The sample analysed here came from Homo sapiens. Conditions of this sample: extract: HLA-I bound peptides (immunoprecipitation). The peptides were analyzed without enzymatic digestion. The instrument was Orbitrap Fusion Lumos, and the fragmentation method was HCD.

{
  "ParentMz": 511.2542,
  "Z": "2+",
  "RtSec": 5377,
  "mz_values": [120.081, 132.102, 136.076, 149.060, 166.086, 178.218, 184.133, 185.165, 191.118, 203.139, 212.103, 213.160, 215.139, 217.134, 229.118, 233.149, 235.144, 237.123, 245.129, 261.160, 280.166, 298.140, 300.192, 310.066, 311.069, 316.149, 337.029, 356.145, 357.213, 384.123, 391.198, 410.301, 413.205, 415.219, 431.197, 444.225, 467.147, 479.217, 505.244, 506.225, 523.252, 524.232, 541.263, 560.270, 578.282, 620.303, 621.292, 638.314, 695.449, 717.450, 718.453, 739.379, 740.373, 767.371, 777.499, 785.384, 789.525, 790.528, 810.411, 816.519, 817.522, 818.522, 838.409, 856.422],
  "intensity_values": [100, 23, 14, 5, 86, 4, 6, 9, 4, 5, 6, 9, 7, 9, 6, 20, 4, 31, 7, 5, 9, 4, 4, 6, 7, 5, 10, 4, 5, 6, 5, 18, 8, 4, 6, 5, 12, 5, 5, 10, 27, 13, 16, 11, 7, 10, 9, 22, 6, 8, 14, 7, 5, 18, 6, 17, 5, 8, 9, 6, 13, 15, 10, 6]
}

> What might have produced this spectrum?
1) QPVTDPFAF (near certain, 99%)

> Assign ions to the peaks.
Imm-F: 120.081
y1: 166.086
internal PF-CO: 217.134
y2: 237.123
internal PF: 245.129
internal VTD-H2O: 298.140
internal VTD: 316.149
internal PVTD: 413.205
b5-H2O: 523.252
b5-NH3: 524.232
b5: 541.263
b6-H2O: 620.303
b6-NH3: 621.292
b6: 638.314
b7-H2O: 767.371
b7: 785.384
b8-H2O: 838.409
b8: 856.422

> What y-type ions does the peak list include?
y1 and y2.

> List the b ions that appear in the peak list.
b5, b6, b7 and b8.